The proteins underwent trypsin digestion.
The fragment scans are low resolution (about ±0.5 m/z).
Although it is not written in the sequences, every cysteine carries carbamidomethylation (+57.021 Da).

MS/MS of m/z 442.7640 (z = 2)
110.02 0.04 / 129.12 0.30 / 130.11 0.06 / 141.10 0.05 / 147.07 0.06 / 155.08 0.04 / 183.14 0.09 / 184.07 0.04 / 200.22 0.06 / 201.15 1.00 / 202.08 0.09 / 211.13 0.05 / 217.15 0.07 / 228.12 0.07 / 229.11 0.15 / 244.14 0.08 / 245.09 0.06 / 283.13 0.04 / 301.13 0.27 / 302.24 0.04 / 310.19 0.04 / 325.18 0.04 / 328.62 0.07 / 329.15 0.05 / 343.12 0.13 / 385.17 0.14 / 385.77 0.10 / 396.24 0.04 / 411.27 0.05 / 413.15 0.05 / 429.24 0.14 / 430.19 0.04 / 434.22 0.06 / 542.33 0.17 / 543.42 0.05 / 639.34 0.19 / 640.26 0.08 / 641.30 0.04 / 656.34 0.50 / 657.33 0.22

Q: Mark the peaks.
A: y1 = 147.07, y2 = 244.14, y3 = 301.13, y4 = 429.24, y5 = 542.33, y6 = 656.34, y7(2+) = 385.17, b2 = 229.11, b3 = 343.12, b6 = 641.30, y1-H2O = 129.12, y3-H2O = 283.13, y4-H2O = 411.27, y6-NH3 = 639.34, b2-H2O = 211.13, b3-H2O = 325.18, a2 = 201.15, y4 13C = 430.19, y5 13C = 543.42, y6-NH3 13C = 640.26, y6 13C = 657.33

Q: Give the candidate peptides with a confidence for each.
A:
- DLNLKGPK, 0.99

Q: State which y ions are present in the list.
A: y1, y2, y3, y4, y5, y6 and y7.

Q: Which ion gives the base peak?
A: Peak at m/z 201.15, assigned a2: the first 2 residues (DL), charge 1+, minus CO.